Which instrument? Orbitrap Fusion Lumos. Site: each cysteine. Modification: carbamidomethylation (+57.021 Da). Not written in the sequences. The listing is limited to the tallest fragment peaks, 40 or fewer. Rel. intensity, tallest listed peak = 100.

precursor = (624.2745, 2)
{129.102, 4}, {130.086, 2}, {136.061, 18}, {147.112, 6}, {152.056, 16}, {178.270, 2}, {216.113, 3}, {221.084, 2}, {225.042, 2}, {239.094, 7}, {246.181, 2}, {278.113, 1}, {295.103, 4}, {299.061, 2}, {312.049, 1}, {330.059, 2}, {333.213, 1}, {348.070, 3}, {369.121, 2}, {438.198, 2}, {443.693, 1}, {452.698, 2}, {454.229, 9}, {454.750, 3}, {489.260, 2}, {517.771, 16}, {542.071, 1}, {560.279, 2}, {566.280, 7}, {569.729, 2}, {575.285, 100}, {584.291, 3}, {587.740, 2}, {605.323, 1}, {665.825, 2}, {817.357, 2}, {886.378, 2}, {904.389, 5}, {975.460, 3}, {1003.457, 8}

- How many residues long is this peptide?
  11 residues in total.

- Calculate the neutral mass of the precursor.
  1246.534 Da, obtained as 2 × (m/z − 1.00728).

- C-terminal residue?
  K (lysine).

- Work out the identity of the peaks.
  129.102 -> y1-18, 130.086 -> y1-17, 147.112 -> y1, 246.181 -> y2, 333.213 -> y3, 452.698 -> b9-98(2+), 454.750 -> y8(2+), 489.260 -> y9-98(2+), 517.771 -> y10-98(2+), 575.285 -> precursor-98(2+), 605.323 -> y6, 817.357 -> b8-98, 904.389 -> b9-98, 1003.457 -> b10-98

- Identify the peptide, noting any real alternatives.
  1. DGS(+79.97)FRGSQSVK | high

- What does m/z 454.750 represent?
  The identity of the m/z 454.750 peak is y8(2+): the last 8 residues (FRGSQSVK), charge 2+.